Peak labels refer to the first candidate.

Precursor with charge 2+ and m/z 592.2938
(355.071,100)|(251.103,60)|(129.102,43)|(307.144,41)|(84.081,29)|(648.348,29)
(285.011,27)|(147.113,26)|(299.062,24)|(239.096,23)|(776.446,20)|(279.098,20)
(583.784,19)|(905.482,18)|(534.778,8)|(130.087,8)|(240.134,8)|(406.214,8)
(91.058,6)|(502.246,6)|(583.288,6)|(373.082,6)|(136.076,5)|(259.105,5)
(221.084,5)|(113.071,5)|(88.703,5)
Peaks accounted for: 251.103 a2 | 129.102 y1-H2O | 307.144 y2 | 84.081 Imm-K-NH3 | 648.348 y5 | 147.113 y1 | 776.446 y6 | 279.098 b2 | 583.784 precursor-NH3 2+ | 905.482 y7 | 534.778 y8 2+ | 130.087 y1-NH3 | 406.214 y3 | 502.246 internal-NKVC[Carbamidomethyl] | 583.288 precursor-H2O 2+ | 136.076 Imm-Y
Top candidate: DYEKNKVC[Carbamidomethyl]K [99%]
Molecular formula: C50H82N14O17S; Monoisotopic mass: 1182.5703 Da; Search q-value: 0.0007; Taxon: Homo sapiens; Order taken from the database: N5-K6

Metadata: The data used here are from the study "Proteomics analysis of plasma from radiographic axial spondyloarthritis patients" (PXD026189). Species: Homo sapiens. The sample: material: depleted plasma; treatment: adalimumab; clinical group: axial spondyloarthritis, responder. Proteins were proteolysed with trypsin. The data come from Q Exactive HF.